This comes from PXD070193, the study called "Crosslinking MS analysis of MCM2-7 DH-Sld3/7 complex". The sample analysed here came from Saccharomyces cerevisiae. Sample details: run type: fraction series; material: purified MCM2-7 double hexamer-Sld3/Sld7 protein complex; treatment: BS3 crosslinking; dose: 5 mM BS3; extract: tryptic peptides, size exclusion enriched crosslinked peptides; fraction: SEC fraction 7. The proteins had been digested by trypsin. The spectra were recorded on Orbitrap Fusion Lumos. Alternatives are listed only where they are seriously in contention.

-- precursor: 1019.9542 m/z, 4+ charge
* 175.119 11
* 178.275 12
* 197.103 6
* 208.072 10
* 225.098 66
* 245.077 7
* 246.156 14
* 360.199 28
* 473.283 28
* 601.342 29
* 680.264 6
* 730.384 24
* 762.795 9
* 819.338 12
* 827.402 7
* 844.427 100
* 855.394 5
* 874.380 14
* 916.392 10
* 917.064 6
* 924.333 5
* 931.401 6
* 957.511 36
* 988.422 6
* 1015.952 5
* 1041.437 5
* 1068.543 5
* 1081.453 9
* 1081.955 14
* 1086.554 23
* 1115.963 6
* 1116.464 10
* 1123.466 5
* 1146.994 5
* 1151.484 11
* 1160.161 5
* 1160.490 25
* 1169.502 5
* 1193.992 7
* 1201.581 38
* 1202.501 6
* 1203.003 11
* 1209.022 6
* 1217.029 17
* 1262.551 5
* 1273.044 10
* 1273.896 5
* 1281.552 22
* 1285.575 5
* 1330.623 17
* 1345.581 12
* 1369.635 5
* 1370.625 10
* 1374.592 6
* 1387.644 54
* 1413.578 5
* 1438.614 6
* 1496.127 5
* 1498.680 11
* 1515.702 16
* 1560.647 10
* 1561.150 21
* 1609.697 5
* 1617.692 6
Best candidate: unidentified